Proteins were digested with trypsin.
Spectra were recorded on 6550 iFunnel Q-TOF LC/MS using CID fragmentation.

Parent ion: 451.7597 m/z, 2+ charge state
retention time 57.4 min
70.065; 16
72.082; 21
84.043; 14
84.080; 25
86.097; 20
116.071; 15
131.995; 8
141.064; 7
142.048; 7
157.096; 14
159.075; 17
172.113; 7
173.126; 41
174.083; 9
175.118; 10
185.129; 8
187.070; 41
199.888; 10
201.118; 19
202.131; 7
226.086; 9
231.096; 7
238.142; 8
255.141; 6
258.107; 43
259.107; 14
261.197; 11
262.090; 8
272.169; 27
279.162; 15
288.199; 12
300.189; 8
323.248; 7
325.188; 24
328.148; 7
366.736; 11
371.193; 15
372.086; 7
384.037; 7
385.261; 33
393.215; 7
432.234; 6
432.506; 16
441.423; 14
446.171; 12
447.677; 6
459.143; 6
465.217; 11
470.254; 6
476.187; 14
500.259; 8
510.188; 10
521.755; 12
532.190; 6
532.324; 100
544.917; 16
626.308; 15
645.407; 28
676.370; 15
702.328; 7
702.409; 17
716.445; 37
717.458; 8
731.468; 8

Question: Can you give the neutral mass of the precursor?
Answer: 901.505 Da, where the mass equals 2 times (m/z − 1.00728).

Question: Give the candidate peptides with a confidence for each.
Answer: ADALFLPR
Estimated confidence: very strong

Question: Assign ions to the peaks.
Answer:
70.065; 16 imm. P
72.082; 21 none
84.043; 14 none
84.080; 25 none
86.097; 20 imm. L/I
116.071; 15 none
131.995; 8 none
141.064; 7 none
142.048; 7 none
157.096; 14 none
159.075; 17 a2
172.113; 7 none
173.126; 41 none
174.083; 9 none
175.118; 10 y1
185.129; 8 int. AL
187.070; 41 b2
199.888; 10 none
201.118; 19 none
202.131; 7 none
226.086; 9 none
231.096; 7 none
238.142; 8 none
255.141; 6 y2-NH3
258.107; 43 b3
259.107; 14 none
261.197; 11 none
262.090; 8 none
272.169; 27 y2
279.162; 15 none
288.199; 12 none
300.189; 8 none
323.248; 7 none
325.188; 24 none
328.148; 7 none
366.736; 11 none
371.193; 15 b4
372.086; 7 none
384.037; 7 none
385.261; 33 y3
393.215; 7 none
432.234; 6 none
432.506; 16 none
441.423; 14 none
446.171; 12 none
447.677; 6 none
459.143; 6 none
465.217; 11 none
470.254; 6 none
476.187; 14 none
500.259; 8 none
510.188; 10 none
521.755; 12 none
532.190; 6 none
532.324; 100 y4
544.917; 16 none
626.308; 15 none
645.407; 28 y5
676.370; 15 none
702.328; 7 none
702.409; 17 none
716.445; 37 y6
717.458; 8 none
731.468; 8 none

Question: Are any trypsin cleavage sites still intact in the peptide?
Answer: Zero.